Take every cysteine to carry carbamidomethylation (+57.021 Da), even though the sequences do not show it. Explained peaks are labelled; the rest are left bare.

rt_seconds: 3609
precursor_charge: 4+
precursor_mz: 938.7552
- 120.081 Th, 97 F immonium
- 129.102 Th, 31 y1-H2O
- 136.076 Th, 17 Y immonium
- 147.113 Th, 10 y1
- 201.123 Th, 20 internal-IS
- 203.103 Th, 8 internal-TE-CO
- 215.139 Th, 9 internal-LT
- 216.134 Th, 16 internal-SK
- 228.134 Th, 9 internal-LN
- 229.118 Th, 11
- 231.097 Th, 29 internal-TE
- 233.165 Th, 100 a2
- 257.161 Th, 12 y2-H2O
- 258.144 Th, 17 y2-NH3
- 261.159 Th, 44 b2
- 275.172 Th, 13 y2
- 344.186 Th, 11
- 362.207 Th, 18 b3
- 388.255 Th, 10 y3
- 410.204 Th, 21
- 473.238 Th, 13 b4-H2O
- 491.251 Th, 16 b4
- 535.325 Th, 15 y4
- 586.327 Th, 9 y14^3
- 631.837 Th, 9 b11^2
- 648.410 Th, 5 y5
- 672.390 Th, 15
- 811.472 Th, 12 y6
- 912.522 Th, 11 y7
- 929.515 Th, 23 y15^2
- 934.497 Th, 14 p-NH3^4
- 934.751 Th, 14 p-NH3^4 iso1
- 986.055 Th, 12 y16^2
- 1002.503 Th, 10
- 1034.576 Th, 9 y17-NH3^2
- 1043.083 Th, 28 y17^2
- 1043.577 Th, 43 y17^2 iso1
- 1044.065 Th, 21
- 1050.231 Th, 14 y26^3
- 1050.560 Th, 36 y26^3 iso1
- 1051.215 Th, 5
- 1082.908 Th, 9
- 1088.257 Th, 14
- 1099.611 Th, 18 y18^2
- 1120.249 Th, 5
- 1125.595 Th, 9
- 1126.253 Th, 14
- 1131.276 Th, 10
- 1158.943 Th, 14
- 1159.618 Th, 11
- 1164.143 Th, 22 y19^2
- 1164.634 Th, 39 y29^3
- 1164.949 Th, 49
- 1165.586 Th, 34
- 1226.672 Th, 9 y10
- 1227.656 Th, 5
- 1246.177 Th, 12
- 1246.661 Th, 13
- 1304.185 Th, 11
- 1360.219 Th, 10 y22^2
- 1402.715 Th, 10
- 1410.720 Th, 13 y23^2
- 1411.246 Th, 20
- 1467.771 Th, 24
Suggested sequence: FLTEISKLTNDYELNITNRLFGEKTYLFLQK (very high, 99%)
Modified residues: none; Molecular formula: C174H271N41O51; Calculated monoisotopic mass: 3750.9873 Da; Intensity explained: 70%; Bonds covered: 21 of 30; Species: Homo sapiens; Stretches of unproven order: F1-L2, S6-L8, N10-D11, N18-F21, G22-K24

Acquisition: Organism(s): Homo sapiens. Protease: trypsin. Fragmentation technique: HCD.